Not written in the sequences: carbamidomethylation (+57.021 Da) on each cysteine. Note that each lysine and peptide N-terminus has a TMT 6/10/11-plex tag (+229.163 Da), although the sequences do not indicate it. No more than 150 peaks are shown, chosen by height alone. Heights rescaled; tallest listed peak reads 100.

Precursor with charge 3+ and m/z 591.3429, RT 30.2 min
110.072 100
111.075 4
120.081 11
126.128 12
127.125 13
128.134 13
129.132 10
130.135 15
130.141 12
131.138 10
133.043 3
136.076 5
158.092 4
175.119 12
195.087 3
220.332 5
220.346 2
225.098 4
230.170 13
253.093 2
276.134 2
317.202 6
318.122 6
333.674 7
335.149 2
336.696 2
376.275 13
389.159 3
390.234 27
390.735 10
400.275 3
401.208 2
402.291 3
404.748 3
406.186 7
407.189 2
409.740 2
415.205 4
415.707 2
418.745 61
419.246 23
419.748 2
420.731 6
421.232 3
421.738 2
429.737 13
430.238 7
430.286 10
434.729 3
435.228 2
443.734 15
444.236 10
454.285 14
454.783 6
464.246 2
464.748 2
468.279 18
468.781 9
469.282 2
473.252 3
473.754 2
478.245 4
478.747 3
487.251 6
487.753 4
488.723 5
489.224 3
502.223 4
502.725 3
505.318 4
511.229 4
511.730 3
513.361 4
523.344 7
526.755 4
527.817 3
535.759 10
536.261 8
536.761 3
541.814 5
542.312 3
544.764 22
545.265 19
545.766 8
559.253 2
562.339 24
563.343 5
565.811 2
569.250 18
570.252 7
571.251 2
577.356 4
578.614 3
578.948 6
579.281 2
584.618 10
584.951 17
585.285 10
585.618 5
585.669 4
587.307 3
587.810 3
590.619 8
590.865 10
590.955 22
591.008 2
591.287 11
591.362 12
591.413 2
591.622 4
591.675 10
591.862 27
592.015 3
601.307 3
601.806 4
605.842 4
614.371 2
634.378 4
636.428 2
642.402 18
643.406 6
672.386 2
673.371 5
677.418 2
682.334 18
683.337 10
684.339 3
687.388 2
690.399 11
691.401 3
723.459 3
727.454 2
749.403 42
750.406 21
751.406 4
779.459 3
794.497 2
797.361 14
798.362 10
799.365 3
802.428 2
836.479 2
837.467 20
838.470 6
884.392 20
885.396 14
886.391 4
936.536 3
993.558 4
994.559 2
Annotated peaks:
- 376.275: y1
- 505.318: y2
- 562.339: y3
- 690.399: y4
- 837.467: y5
- 936.536: y6
- 993.558: y7
- 565.811: y8^2
- 400.275: b2
- 513.361: b3
- 642.402: b4
- 779.459: b5
- 390.234: b5^2
- 836.479: b6
- 418.745: b6^2
- 468.279: b7^2
- 541.814: b8^2
- 605.842: b9^2
- 672.386: y4-18
- 673.371: y4-17
- 336.696: y4-18^2
- 409.740: b6-18^2
- 585.669: precursor-17^3
- 195.087: internal HG
- 276.134: internal FQ
- 110.072: immonium H
- 120.081: immonium F
- 230.170: intact tag
- 126.128: reporter ion
- 127.125: reporter ion
- 128.134: reporter ion
- 129.132: reporter ion
- 130.135: reporter ion
- 130.141: reporter ion
- 131.138: reporter ion
- 111.075: immonium H+i
- 390.735: b5^2+i
- 419.246: b6^2+i
- 419.748: b6^2+2i
- 468.781: b7^2+i
- 469.282: b7^2+2i
- 542.312: b8^2+i
- 563.343: y3+i
- 643.406: b4+i
- 691.401: y4+i
- 838.470: y5+i
- 994.559: y7+i
Call: VAIEHGVFQGEK
Confidence in the match: 99%
Mods: only the fixed ones; Backbone bonds with an ion: 10 of 11; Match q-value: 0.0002; Precursor neutral mass: 1771.007 Da; Order not shown by the fragments: V1-A2

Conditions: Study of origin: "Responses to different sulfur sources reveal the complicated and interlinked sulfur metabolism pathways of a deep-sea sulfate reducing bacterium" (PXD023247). Organism: Oceanidesulfovibrio marinus. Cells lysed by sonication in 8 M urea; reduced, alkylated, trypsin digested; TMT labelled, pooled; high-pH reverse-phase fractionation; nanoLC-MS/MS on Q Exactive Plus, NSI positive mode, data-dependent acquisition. Recorded for this sample: run type: fraction series; strain: CS1; material: cells. Digest: trypsin. The measurements used Q Exactive Plus as the mass spectrometer and HCD for fragmentation.